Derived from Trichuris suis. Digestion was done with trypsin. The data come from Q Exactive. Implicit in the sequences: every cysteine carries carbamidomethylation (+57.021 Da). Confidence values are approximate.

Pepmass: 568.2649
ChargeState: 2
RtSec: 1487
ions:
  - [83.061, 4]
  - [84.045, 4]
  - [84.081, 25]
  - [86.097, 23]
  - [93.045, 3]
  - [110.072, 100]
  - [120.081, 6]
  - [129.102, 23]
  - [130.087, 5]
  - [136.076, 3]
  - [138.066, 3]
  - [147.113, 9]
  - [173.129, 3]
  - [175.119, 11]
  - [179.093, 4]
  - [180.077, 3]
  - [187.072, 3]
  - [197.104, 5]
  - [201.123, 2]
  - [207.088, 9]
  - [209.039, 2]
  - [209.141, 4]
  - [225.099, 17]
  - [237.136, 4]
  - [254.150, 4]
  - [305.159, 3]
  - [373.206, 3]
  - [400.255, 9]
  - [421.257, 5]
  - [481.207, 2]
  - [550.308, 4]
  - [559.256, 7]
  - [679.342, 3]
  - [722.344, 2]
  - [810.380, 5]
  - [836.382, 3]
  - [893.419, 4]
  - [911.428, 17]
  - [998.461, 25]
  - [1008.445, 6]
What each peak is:
- y_1, 175.119
- y_3, 421.257
- y_5, 679.342
- y_6, 810.380
- y_7, 911.428
- y_8, 998.461
- b_2, 225.099
- b_8++, 481.207
- y_2-NH3, 305.159
- y_7-H2O, 893.419
- b_2-H2O, 207.088
- a_2, 197.104
- precursor-H2O++, 559.256
- E-H2O immonium, 84.045
- H immonium, 110.072
- F immonium, 120.081
Assignment: HSTMEEVFR
ID confidence: secure
Calculated monoisotopic mass: 1134.5128 Da
Precursor error: +2.2 ppm
Backbone bonds with an ion: 6 of 8
Stretches of unproven order: V7-F8